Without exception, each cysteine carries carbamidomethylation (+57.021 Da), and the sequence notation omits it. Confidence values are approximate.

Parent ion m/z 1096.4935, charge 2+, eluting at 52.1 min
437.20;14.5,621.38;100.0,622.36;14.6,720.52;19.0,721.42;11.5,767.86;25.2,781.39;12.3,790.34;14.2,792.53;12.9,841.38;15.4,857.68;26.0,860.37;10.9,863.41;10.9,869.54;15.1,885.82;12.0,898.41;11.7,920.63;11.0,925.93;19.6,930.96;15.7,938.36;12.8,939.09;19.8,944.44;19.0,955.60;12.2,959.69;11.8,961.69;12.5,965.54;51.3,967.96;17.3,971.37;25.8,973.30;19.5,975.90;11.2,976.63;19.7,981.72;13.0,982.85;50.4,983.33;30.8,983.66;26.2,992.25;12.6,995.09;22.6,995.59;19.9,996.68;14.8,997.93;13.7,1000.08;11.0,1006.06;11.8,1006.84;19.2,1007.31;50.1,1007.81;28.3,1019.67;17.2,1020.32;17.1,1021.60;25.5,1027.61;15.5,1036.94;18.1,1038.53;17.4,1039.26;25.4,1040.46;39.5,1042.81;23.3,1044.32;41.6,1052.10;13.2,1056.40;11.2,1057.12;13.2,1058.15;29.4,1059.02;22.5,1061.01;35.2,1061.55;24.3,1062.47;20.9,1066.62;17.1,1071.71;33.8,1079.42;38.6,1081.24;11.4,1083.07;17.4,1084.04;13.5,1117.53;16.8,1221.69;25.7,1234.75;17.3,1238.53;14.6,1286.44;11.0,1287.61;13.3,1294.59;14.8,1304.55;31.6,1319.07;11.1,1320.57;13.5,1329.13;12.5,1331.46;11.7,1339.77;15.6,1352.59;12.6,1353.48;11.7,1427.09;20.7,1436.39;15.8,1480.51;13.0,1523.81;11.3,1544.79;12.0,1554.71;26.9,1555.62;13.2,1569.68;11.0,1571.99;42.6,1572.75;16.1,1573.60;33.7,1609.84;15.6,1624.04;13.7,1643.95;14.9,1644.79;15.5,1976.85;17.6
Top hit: TGVYQYGAMDSNGQVPSFDR
Assignment confidence: 0.90
PTMs: none | Molecular formula: C94H138N26O33S | Theoretical neutral mass: 2190.9640 Da | Mass error: +3.8 ppm | Bond coverage: 9 of 19 | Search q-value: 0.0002 | Neutral mass: 2190.972 Da | Order not shown by the fragments: T1-V3, Y4-Q5, Y6-A8, D10-S11, G13-Q14, P16-S17, F18-R20
Labelled peaks: y3 (437.20), y5 (621.38), y6 (720.52), y9 (1019.67), y11 (1221.69), y12 (1352.59), y15 (1643.95), y17++ (967.96), b9 (971.37), b12 (1287.61), b15 (1571.99), b15-NH3 (1554.71), y5 13C (622.36), y6 13C (721.42), y12 13C (1353.48), b15-NH3 13C (1555.62), y15 13C (1644.79)

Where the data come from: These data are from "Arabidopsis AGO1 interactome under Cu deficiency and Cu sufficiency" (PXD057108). organism=Arabidopsis thaliana. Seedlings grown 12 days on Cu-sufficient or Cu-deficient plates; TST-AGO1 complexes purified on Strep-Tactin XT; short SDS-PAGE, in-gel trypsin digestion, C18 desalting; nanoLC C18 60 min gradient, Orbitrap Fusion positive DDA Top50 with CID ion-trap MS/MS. Experimental condition: strain: Col-0; material: seedlings; time: 12 days growth; extract: Strep-Tactin affinity purification of TST-AGO1 complexes. For digestion, trypsin was used. Precursors were fragmented using CID; instrument: Orbitrap Fusion. Fragment masses are of low resolution, good to about 0.5 m/z.